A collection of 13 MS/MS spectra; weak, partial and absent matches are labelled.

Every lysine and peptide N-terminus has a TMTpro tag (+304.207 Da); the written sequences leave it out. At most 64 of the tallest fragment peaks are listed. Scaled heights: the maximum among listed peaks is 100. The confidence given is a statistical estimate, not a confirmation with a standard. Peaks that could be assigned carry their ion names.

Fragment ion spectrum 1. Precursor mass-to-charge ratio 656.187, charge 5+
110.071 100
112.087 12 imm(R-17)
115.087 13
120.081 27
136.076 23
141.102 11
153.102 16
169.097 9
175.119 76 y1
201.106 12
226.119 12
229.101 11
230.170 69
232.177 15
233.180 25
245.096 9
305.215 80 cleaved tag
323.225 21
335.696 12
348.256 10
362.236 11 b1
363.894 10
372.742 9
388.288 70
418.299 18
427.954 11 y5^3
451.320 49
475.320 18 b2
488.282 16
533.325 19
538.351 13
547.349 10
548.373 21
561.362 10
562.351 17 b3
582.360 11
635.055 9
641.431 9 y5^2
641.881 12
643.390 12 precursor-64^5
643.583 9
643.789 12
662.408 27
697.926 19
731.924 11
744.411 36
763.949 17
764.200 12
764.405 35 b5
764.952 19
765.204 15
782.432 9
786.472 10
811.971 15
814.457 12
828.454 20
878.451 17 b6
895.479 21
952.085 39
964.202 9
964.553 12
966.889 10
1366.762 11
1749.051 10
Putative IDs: {"GLSSDNKPM[Oxidation]VNLDKLKER": "90%"}
Bonds covered: 7 of 17
Protein match: SAP domain-containing ribonucleoprotein (SARNP, P82979)

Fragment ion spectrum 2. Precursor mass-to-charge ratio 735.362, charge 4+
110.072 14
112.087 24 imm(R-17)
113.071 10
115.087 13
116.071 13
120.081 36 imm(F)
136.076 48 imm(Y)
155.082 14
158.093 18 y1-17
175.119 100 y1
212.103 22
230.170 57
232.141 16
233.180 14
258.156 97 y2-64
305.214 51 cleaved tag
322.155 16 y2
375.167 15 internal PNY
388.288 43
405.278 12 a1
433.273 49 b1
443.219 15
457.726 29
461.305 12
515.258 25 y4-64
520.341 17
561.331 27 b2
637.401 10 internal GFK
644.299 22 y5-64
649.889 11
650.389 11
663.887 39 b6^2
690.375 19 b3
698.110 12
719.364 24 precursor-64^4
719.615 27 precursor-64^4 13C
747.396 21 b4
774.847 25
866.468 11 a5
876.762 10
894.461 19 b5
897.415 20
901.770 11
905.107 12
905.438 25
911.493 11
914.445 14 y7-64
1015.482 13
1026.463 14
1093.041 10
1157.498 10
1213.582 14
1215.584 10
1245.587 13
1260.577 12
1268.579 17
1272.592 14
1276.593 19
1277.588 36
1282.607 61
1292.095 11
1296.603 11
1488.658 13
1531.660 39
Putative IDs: {"QQEGFKPNYMENREQEM[Oxidation]R": "75%", "QQEGFKPNYM[Oxidation]ENREQEMR": "10%"}
Positional isomers that this scan does not fully resolve.
Protein match: Paraspeckle component 1 (PSPC1, Q8WXF1)

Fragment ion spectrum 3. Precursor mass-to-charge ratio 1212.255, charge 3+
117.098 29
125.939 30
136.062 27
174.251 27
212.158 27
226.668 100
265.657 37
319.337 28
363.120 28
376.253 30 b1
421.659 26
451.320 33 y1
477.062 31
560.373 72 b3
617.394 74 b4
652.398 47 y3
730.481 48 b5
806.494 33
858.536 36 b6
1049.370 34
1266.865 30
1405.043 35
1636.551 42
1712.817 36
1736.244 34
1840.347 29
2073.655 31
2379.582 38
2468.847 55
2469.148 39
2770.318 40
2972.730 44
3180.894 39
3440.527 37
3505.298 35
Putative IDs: {"AALGLQDSDDEDAAVDIDEQIESMFNSK": "90%"}
Bonds covered: 7 of 27
Protein match: Probable ATP-dependent RNA helicase DDX46 (DDX46, Q7L014)

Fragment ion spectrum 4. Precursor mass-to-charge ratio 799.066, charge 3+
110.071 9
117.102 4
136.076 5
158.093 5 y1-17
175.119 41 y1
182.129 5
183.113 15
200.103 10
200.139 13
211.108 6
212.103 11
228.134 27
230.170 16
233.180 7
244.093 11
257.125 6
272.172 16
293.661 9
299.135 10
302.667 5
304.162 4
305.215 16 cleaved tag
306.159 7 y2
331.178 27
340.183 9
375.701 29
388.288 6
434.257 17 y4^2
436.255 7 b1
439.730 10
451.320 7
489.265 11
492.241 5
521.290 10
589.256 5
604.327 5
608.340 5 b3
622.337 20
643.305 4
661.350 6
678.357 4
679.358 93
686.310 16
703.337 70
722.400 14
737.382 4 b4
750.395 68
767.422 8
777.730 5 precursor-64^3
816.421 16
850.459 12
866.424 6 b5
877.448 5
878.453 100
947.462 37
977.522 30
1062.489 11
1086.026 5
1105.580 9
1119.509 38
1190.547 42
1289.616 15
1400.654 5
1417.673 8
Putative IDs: {"MTAEEM[Oxidation]ASDELKEMR": "90%"}
Bonds covered: 7 of 14
Protein match: Transcription elongation factor A protein 1 (TCEA1, P23193)

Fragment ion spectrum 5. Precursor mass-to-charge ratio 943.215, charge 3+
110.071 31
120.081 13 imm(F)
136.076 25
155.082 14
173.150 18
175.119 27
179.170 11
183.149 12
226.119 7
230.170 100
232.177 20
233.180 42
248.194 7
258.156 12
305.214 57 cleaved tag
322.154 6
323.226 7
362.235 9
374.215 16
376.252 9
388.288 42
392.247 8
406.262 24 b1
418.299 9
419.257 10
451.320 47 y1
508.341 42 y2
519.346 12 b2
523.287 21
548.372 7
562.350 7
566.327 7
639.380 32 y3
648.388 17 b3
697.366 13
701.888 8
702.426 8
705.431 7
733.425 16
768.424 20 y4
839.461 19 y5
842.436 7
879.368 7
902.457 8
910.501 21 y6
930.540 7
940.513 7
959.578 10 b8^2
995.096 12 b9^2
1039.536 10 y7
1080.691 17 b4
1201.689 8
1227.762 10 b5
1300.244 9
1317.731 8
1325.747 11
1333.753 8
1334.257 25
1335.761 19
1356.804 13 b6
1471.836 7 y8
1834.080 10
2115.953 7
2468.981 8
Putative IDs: {"TIEKFEKEAAEMGK": "99%"}
Bonds covered: 13 of 13

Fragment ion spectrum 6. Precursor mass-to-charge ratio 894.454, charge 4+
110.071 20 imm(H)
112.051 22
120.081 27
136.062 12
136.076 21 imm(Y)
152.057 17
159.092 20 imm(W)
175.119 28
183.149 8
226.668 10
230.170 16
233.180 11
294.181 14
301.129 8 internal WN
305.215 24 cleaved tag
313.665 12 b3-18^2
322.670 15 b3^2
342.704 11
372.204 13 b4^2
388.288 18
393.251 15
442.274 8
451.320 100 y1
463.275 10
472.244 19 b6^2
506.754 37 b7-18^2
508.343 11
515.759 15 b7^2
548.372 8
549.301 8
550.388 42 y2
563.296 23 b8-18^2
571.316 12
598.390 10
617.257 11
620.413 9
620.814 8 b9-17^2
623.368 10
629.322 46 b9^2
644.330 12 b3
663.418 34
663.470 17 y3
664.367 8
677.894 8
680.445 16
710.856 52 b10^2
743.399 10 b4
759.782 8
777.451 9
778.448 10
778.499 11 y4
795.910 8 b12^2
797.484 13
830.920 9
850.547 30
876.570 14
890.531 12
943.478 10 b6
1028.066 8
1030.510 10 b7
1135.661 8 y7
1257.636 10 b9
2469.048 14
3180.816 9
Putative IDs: {"DHSVAESLNYVASWNMSMLQTQDLVK": "90%"}
Bonds covered: 12 of 25
Protein match: Delta(3,5)-Delta(2,4)-dienoyl-CoA isomerase, mitochondrial (ECH1, Q13011)

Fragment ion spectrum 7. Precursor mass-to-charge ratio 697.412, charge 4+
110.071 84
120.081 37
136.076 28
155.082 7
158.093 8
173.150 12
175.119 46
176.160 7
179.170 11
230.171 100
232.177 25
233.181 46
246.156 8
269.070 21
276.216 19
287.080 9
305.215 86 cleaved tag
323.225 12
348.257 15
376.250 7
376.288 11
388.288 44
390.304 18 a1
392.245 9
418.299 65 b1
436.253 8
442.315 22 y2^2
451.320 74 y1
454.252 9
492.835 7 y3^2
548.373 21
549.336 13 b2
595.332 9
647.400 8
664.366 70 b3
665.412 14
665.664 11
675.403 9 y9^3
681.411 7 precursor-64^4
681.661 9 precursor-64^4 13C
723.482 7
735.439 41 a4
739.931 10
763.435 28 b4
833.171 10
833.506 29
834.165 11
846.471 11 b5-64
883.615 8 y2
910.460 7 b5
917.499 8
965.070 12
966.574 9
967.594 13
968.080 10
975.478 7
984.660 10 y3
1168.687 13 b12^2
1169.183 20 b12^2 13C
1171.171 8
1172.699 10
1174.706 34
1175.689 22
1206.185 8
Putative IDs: {"LMDVM[Oxidation]AKEM[Oxidation]LTKK": "99%"}
Bonds covered: 8 of 12
Protein match: Splicing factor 3A subunit 3 (SF3A3, Q12874)

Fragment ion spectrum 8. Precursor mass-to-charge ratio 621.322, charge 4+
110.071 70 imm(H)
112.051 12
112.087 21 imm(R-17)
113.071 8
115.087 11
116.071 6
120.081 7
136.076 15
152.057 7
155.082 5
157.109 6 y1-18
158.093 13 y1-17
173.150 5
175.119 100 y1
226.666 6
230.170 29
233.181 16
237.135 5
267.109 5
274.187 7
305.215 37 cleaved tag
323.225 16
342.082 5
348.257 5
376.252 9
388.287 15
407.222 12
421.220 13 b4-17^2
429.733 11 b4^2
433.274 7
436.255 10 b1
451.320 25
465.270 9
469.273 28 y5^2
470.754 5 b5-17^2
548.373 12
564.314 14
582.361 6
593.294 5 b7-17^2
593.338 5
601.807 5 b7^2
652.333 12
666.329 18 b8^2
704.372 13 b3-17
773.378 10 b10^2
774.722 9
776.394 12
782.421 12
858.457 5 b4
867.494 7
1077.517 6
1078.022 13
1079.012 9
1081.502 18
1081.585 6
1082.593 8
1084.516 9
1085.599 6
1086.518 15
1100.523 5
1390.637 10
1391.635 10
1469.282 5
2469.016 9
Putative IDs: {"MREHVMNEVDTNKDR": "90%"}
Bonds covered: 6 of 14
Protein match: Nucleobindin-2 (NUCB2, P80303)

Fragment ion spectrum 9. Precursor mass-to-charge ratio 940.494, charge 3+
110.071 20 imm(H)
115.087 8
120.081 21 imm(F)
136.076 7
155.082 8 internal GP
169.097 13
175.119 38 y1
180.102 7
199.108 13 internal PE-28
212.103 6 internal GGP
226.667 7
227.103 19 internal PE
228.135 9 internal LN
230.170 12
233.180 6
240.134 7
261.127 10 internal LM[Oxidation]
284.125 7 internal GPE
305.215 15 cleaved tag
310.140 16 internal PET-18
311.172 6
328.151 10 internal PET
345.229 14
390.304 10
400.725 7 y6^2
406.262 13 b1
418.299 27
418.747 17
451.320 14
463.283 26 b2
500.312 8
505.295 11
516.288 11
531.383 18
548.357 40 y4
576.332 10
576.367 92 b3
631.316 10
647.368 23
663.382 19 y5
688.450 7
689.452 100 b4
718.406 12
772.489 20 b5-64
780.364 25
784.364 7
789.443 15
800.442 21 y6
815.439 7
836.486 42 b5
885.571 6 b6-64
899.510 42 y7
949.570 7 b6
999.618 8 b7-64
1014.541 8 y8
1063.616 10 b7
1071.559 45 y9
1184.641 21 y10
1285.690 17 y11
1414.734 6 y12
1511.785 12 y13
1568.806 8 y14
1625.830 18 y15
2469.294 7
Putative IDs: {"TGILM[Oxidation]LNMGGPETLGDVHDFLLR": "99%"}
Bonds covered: 20 of 22
Protein match: Ferrochelatase, mitochondrial (FECH, P22830)

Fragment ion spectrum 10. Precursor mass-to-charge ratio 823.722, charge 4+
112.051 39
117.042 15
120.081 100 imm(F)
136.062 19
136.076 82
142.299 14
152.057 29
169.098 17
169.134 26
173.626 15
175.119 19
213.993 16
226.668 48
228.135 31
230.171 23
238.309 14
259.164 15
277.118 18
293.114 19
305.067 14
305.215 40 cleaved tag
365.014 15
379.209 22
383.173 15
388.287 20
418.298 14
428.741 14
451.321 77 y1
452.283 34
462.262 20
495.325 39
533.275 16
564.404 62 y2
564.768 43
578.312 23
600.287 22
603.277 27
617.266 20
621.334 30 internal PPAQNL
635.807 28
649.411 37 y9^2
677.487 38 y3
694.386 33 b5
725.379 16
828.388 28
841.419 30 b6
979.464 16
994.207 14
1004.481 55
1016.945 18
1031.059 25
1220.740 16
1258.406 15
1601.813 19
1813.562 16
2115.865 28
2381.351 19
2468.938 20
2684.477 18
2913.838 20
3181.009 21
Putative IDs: {"GFGGAM[Oxidation]TDAAALNILALSPPAQNLLLK": "60%"}

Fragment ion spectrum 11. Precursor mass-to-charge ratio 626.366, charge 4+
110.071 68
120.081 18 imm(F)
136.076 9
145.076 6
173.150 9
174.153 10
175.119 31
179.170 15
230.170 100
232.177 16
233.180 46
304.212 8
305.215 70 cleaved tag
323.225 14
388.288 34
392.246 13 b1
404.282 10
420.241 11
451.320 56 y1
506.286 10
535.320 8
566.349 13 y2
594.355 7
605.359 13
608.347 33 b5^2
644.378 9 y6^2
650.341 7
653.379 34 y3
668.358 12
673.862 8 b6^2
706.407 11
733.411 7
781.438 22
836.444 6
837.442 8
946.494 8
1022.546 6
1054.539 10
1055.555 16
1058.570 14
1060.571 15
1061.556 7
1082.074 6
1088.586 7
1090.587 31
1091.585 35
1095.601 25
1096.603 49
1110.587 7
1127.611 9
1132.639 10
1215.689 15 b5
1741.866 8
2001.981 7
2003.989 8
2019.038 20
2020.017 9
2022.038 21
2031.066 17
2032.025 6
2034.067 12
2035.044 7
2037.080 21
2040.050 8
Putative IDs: {"SKFEDMAKSDK": "99%"}
Bonds covered: 6 of 10
Protein match: High mobility group protein B2 (HMGB2, P26583)

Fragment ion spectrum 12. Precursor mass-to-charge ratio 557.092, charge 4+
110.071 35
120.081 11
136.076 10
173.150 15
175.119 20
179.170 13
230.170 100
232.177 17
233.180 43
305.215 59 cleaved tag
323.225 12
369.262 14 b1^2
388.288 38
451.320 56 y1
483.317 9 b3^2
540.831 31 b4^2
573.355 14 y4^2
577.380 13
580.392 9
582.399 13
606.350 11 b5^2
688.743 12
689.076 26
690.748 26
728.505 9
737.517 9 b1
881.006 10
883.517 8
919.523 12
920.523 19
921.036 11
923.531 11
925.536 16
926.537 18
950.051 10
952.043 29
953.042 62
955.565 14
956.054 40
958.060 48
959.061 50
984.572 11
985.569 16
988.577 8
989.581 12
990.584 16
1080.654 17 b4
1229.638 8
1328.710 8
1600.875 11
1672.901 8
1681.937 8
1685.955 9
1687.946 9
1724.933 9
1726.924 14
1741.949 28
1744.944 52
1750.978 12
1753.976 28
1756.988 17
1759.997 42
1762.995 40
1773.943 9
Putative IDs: {"KVEDMMKK": "90%"}
Bonds covered: 5 of 7
Protein match: Elongation factor 2 (EEF2, P13639)

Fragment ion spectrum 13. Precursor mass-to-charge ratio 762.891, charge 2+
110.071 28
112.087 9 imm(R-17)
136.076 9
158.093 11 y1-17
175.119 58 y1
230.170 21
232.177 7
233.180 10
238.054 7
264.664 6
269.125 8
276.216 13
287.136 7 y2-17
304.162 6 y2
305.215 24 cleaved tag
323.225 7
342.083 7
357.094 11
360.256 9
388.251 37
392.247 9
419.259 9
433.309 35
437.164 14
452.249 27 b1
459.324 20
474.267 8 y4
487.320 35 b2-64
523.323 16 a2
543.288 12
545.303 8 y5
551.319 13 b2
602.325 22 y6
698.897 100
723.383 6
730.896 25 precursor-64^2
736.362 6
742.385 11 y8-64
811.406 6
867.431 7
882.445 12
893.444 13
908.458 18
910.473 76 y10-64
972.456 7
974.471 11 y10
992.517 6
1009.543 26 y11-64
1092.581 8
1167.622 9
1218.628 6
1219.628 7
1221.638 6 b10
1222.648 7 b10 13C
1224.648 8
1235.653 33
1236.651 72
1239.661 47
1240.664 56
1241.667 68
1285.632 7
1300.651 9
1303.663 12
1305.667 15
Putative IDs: {"M[Oxidation]VPAGM[Oxidation]GAGLER": "99%"}
Bonds covered: 7 of 11
Protein match: Heterogeneous nuclear ribonucleoprotein M (HNRNPM, P52272)

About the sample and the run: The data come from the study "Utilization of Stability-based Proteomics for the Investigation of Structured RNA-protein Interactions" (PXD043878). organism=Homo sapiens. The sample: strain: LNCaP; material: nuclear lysate. The enzyme used for digestion was trypsin. Peptides were fragmented with HCD and the spectra were recorded on Orbitrap Exploris 480.